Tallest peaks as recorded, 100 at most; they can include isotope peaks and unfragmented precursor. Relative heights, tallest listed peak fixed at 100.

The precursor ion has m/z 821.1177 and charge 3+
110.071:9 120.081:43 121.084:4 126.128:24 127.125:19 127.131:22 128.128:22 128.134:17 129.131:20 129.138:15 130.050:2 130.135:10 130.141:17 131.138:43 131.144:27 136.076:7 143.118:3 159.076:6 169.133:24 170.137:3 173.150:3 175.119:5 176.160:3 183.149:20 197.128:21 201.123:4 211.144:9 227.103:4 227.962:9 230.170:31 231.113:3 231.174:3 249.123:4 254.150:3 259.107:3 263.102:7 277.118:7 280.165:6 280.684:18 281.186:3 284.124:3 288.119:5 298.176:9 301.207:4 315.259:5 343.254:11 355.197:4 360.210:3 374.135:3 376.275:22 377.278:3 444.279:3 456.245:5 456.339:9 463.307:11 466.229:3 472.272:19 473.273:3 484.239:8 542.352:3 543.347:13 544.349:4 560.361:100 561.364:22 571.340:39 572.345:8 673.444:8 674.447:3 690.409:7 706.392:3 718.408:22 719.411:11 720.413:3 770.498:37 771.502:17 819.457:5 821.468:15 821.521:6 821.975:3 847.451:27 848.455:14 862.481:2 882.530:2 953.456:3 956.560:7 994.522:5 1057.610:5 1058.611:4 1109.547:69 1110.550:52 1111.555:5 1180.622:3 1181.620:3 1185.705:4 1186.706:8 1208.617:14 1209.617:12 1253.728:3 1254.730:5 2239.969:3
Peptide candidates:
1. [TMT6plex]-AGNVFEFDVPVTGEPLPSK[TMT6plex] | 0.99
Formula: C108[13C]8H179N23[15N]2O33 | Calculated mass: 2460.3306 Da | Intensity explained: 88% | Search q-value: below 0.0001 | Organism: Drosophila melanogaster | Measured neutral mass: 2460.331 Da
Assignments: 376.275 y_1, 463.307 y_2, 560.361 y_3, 280.684 y_3(2+), 673.444 y_4, 770.498 y_5, 956.560 y_7, 1057.610 y_8, 1253.728 y_10, 301.207 b_1, 472.272 b_3, 571.340 b_4, 718.408 b_5, 847.451 b_6, 994.522 b_7, 1109.547 b_8, 1208.617 b_9, 542.352 y_3-H2O, 444.279 a_3, 543.347 a_4, 819.457 a_6, 1180.622 a_9, 159.076 internal-TG, 169.133 internal-VP-CO, 183.149 internal-PL-CO, 197.128 internal-VP, 201.123 internal-VT, 211.144 internal-PL, 227.103 internal-EP, 249.123 internal-FE-CO, 259.107 internal-FE-H2O, 263.102 internal-FD, 277.118 internal-FE, 280.165 internal-PVT-H2O, 284.124 internal-GEP, 288.119 internal-TGE, 298.176 internal-PVT, 355.197 internal-PVTG, 484.239 internal-PVTGE, 120.081 F immonium, 230.170 cleaved tag, 126.128 reporter, 127.125 reporter, 127.131 reporter, 128.128 reporter, 128.134 reporter, 129.131 reporter, 129.138 reporter, 130.135 reporter, 130.141 reporter, 131.138 reporter, 131.144 reporter, 121.084 F immonium+i, 170.137 internal-VP-CO+i, 231.174 cleaved tag+i, 281.186 y_3(2+)+i, 377.278 y_1+i, 473.273 b_3+i, 544.349 a_4+i, 561.364 y_3+i, 572.345 b_4+i, 674.447 y_4+i, 719.411 b_5+i, 720.413 b_5+2i, 771.502 y_5+i, 848.455 b_6+i, 1058.611 y_8+i, 1110.550 b_8+i, 1111.555 b_8+2i, 1181.620 a_9+i, 1209.617 b_9+i, 1254.730 y_10+i

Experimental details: Taxon: Drosophila melanogaster. Recorded for this sample: material: embryos; time: 18-24 h after egg laying; extract: anti-HA immunoprecipitation; mixed conditions: BRWD3-HA IP and Oregon-R control IP, 3 replicates each. The protein sample was treated with trypsin for digestion. Spectra were acquired by HCD fragmentation; the instrument was Orbitrap Fusion.